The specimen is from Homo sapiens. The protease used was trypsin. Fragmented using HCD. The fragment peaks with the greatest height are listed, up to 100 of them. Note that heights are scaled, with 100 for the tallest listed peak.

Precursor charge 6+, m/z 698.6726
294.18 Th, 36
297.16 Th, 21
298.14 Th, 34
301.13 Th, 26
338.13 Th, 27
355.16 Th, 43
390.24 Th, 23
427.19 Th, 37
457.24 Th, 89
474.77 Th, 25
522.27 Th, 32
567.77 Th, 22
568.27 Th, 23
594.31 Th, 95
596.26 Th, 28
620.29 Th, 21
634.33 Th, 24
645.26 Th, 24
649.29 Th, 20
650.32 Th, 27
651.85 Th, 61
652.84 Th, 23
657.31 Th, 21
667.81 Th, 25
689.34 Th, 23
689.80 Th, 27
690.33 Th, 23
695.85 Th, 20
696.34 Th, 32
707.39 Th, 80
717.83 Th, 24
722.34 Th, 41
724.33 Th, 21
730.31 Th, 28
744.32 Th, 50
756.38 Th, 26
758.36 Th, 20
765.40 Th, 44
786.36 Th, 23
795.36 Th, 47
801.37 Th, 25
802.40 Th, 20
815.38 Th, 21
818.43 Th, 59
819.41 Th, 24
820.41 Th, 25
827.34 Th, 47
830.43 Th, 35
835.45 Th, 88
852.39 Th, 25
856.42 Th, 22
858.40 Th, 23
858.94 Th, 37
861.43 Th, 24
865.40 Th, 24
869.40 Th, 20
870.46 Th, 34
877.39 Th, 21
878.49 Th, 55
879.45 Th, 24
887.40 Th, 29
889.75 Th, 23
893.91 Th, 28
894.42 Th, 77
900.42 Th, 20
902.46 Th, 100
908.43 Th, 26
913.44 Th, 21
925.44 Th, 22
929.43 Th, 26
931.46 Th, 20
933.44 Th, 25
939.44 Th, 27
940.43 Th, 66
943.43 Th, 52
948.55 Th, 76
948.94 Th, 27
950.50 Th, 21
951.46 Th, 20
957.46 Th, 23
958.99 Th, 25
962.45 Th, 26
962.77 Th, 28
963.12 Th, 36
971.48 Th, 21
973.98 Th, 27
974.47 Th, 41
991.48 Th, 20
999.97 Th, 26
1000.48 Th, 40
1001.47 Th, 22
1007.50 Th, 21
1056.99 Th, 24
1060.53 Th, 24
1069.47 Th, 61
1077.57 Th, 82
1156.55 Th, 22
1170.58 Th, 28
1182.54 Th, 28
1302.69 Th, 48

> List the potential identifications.
NTVHDQEHIM[+15.9949]EHLEGVINKPEAEMSPQELQLHYFK
Confidence in the match: secure

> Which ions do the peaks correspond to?
y2+ = 294.18 | b3-H2O+ = 297.16 | b3-NH3+ = 298.14 | internal PQE = 355.16 | internal PEAE = 427.19 | y3+ = 457.24 | y7++ = 474.77 | y4+ = 594.31 | b15+++ = 596.26 | y10++ = 651.85 | y5+ = 707.39 | b12++ = 744.32 | y6-NH3+ = 818.43 | y6+ = 835.45 | y14-NH3++ = 852.39 | b14++ = 865.40 | b23+++ = 889.75 | b15++ = 893.91 | y15++ = 925.44 | b24+++ = 933.44 | b16++ = 943.43 | y7+ = 948.55 | b25+++ = 962.45 | y16++ = 973.98 | b17++ = 999.97 | b18++ = 1056.99 | y8-NH3+ = 1060.53 | y8+ = 1077.57 | y10+ = 1302.69